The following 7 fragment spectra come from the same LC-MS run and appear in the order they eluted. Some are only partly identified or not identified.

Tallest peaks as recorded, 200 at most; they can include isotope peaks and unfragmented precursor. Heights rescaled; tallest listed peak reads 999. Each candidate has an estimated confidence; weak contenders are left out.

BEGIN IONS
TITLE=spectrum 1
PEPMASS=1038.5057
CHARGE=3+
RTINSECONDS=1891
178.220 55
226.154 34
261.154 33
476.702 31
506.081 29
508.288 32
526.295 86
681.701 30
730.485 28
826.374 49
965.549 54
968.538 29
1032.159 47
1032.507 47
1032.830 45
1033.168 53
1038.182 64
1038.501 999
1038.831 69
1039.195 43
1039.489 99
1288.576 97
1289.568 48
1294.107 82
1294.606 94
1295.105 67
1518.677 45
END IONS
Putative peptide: KPNSVPQELAATTEKTEPNSQEDKNDGGK via the M+1 peak
Estimated probability: 0.60
Annotation: b_2 (226.154) | y_3 (261.154) | b_5-H2O (508.288) | b_5 (526.295) | parent-H2O+++ (1032.159) | parent-NH3+++ (1032.507) | y_12 (1288.576) | y_12 isotope (1289.568) | y_24++ (1294.107) | y_24++ isotope (1294.606) | y_24++ 2nd isotope (1295.105) | y_14 (1518.677)

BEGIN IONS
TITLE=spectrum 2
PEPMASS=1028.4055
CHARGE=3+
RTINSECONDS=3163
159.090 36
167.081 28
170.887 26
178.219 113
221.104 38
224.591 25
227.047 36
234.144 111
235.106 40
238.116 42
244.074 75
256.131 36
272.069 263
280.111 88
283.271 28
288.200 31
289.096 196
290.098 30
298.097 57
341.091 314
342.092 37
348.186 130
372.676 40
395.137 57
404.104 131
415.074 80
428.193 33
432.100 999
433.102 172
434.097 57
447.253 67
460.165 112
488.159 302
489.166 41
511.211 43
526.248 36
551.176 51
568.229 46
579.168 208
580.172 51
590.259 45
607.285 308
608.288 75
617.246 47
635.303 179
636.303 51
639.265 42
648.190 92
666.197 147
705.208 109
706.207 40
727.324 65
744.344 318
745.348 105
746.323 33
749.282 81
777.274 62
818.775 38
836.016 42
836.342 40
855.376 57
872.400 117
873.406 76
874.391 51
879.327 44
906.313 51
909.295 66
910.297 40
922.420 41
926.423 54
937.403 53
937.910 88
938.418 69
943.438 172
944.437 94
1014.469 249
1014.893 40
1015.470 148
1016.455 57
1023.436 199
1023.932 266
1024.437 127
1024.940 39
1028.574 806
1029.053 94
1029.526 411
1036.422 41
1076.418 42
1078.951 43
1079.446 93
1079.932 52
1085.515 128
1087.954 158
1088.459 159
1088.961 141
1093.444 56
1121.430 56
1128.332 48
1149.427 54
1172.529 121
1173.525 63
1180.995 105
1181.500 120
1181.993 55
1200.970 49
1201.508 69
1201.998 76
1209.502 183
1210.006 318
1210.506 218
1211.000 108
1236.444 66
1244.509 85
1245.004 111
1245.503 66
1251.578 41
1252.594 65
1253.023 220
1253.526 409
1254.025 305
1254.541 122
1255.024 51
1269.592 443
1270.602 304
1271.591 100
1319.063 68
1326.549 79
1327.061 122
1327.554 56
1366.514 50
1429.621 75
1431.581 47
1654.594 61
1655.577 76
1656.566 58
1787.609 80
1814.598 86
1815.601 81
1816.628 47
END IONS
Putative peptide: C(+57.02)Q(-17.03)C(+57.02)FSGWEGDRC(+57.02)QC(+57.02)PSAAAQHC(+57.02)VNSK
Estimated probability: 0.75
Annotation: imm W (159.090) | y_2 (234.144) | int. FS (235.106) | int. PSA-H2O (238.116) | a_2 (244.074) | int. PSA (256.131) | b_2 (272.069) | int. C(+57.02)Q (289.096) | int. C(+57.02)Q isotope (290.098) | int. HC(+57.02) (298.097) | y_3 (348.186) | y_6++ (372.676) | int. C(+57.02)FS (395.137) | a_3 (404.104) | b_3-NH3 (415.074) | y_7-NH3++ (428.193) | b_3 (432.100) | b_3 isotope (433.102) | y_4 (447.253) | b_4 (579.168) | b_4 isotope (580.172) | y_5-NH3 (590.259) | y_5 (607.285) | y_5 isotope (608.288) | y_12++ (635.303) | b_5-H2O (648.190) | b_5 (666.197) | b_6-H2O (705.208) | b_6-H2O isotope (706.207) | y_6-NH3 (727.324) | y_6 (744.344) | y_6 isotope (745.348) | b_13-H2O++ (818.775) | y_7-NH3 (855.376) | y_7 (872.400) | y_7 isotope (873.406) | b_7 (909.295) | b_7 isotope (910.297) | y_8-NH3 (926.423) | y_16++ (937.403) | y_16++ isotope (937.910) | y_16++ 2nd isotope (938.418) | y_8 (943.438) | y_8 isotope (944.437) | y_9 (1014.469) | y_9 isotope (1015.470) | y_18++ (1023.436) | y_18++ isotope (1023.932) | y_18++ 2nd isotope (1024.437) | y_18++ 3rd isotope (1024.940) | y_19-H2O++ (1078.951) | y_19-NH3++ (1079.446) | y_10 (1085.515) | y_19++ (1087.954) | y_19++ isotope (1088.459) | y_19++ 2nd isotope (1088.961) | y_11 (1172.529) | y_11 isotope (1173.525) | y_20++ (1180.995) | y_20++ isotope (1181.500) | y_20++ 2nd isotope (1181.993) | y_21++ (1209.502) | y_21++ isotope (1210.006) | y_21++ 2nd isotope (1210.506) | y_21++ 3rd isotope (1211.000) | y_22-NH3++ (1244.509) | y_22-NH3++ isotope (1245.004) | y_22-NH3++ 2nd isotope (1245.503) | y_12-H2O (1251.578) | y_22++ (1253.023) | y_22++ isotope (1253.526) | y_22++ 2nd isotope (1254.025) | y_12 (1269.592) | y_12 isotope (1270.602) | y_23++ (1326.549) | y_23++ isotope (1327.061) | y_23++ 2nd isotope (1327.554) | y_13 (1429.621) | b_13 (1654.594) | b_14 (1814.598) | b_14 isotope (1815.601)

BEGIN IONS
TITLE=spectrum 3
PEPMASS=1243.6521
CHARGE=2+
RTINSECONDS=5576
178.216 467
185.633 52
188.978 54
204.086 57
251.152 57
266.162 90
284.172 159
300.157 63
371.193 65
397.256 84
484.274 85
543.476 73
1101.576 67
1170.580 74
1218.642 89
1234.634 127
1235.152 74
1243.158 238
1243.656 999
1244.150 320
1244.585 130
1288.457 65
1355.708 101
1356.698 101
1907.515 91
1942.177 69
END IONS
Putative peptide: GIELAYLEQLHGQHEAWLIHK via the M+1 peak
Estimated probability: 0.90
PTMs: none
Calculated monoisotopic mass: 2484.2914 Da
Share of listed intensity explained: 65%
Protein: Deoxyguanosine kinase, mitochondrial (DGUOK, Q16854)
Annotation: y_2-H2O (266.162) | y_2 (284.172) | b_3 (300.157) | int. LEQ (371.193) | y_3 (397.256) | b_5 (484.274) | b_19++ (1101.576) | y_10 (1218.642) | parent-NH3++ (1234.634) | parent++ (1243.158) | parent++ isotope (1243.656) | parent++ 2nd isotope (1244.150) | y_11 (1355.708)

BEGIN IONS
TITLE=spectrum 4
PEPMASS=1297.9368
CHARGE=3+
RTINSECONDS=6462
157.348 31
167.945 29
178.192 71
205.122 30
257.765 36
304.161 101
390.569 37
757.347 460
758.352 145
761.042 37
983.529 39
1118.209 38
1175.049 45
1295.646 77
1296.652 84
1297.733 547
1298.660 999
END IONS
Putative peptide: SYNSSPVTAQEPAHGGMQPDGAIWNPQSLIPPSGDER via the M+1 peak
Estimated probability: 0.60
Annotation: y_2 (304.161) | y_7 (757.347) | y_7 isotope (758.352) | y_9 (983.529) | y_12 (1295.646) | y_12 isotope (1296.652)

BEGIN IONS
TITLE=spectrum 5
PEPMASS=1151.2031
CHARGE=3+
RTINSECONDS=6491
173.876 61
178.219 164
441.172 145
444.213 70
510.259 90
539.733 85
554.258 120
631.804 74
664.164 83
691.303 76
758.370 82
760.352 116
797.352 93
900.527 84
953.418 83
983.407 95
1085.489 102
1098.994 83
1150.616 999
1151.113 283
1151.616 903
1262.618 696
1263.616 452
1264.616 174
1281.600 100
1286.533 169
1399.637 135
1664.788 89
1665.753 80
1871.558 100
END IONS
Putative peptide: SSEHINEGETAMLVC(+57.02)KSESVPPVTDWAWYK via the M+1 peak
Estimated probability: 0.90
PTMs: carbamidomethylation on C15
Calculated monoisotopic mass: 3449.5908 Da
Share of listed intensity explained: 41%
Protein: Basigin (BSG, P35613)
Annotation: b_4 (441.172) | int. PPVTD (510.259) | b_5 (554.258) | y_10++ (631.804) | b_13-H2O++ (691.303) | b_7 (797.352) | b_9 (983.407) | y_10 (1262.618) | y_10 isotope (1263.616) | y_10 2nd isotope (1264.616) | b_12 (1286.533) | b_13 (1399.637) | y_14 (1664.788)

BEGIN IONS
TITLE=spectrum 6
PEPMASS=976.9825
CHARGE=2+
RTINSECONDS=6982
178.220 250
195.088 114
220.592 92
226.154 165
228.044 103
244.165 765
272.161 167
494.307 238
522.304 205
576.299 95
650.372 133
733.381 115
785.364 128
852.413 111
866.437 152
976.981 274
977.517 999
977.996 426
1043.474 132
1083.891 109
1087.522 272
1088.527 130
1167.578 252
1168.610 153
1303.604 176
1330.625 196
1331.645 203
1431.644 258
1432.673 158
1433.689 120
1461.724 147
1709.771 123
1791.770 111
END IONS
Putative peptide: GLTLHGATN(+0.98)GLMYMFTPK
Estimated probability: 0.90
PTMs: deamidation on N9
Calculated monoisotopic mass: 1951.9536 Da
Share of listed intensity explained: 51%
Protein: Sodium- and chloride-dependent transporter XTRP3 (SLC6A20, Q9NP91)
Annotation: int. HG (195.088) | y_2-H2O (226.154) | y_2 (244.165) | b_3 (272.161) | a_5 (494.307) | b_5 (522.304) | b_7 (650.372) | b_9 (866.437) | parent++ (976.981) | y_9 (1087.522) | y_9 isotope (1088.527) | b_12 (1167.578) | y_11 (1303.604) | b_13 (1330.625) | y_13 (1431.644) | b_16 (1709.771)

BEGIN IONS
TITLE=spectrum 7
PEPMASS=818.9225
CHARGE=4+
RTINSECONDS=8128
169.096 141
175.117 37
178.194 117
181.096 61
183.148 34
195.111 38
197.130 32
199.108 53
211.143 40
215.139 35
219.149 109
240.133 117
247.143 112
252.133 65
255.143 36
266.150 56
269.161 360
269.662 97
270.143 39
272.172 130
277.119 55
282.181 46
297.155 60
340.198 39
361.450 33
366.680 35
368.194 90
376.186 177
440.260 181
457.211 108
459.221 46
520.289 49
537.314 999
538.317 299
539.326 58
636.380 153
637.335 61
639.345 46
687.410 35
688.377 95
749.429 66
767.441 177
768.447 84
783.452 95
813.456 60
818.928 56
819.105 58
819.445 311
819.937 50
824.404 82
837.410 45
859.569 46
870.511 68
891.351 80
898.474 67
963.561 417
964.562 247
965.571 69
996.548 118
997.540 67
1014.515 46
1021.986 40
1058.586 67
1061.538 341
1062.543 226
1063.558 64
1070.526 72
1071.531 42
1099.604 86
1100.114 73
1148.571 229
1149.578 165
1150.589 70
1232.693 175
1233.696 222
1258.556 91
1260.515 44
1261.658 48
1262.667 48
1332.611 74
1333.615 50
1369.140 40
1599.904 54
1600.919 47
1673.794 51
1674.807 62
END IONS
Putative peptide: KPAAGLSAAPVPTAPAAGAPLMDFGN(+0.98)DFVPPAPR
Estimated probability: 0.85
PTMs: deamidation on N26
Calculated monoisotopic mass: 3271.6700 Da
Share of listed intensity explained: 63%
Protein: Reticulon-4 (RTN4, Q9NQC3)
Annotation: int. PA (169.096) | y_1 (175.117) | int. PT-H2O (181.096) | int. PL-CO (183.148) | int. PP (195.111) | int. PV (197.130) | int. PT (199.108) | int. PL (211.143) | int. FV-CO (219.149) | int. PAA (240.133) | int. FV (247.143) | int. PTA-H2O (252.133) | y_2-NH3 (255.143) | int. PPA (266.150) | y_5++ (269.161) | y_5++ isotope (269.662) | int. PTA (270.143) | y_2 (272.172) | int. APL (282.181) | int. PAAG (297.155) | b_8-NH3++ (340.198) | int. PAAGA (368.194) | y_4 (440.260) | int. PLMD (457.211) | int. DFVP (459.221) | y_5-NH3 (520.289) | y_5 (537.314) | y_5 isotope (538.317) | y_6 (636.380) | b_9-H2O (749.429) | b_9 (767.441) | b_9 isotope (768.447) | y_7 (783.452) | parent++++ (818.928) | y_15++ (837.410) | y_8 (898.474) | b_11 (963.561) | b_11 isotope (964.562) | b_11 2nd isotope (965.571) | y_10 (1070.526) | y_10 isotope (1071.531) | b_14 (1232.693) | b_14 isotope (1233.696) | y_12 (1332.611) | y_12 isotope (1333.615) | b_19 (1599.904) | b_19 isotope (1600.919) | y_15 (1673.794) | y_15 isotope (1674.807)

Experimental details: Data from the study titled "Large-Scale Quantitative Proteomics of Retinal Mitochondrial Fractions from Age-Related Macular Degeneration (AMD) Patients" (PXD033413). Sample organism: Homo sapiens. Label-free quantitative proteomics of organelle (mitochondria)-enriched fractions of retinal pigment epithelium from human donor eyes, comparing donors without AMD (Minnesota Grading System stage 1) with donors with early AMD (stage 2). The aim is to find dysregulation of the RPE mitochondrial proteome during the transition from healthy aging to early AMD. Sample conditions: material: retinal pigment epithelium, organelle-enriched fraction; clinical group: no AMD (Minnesota Grading System stage 1). Proteins were subjected to digestion with trypsin. Instrument = Orbitrap Fusion Lumos.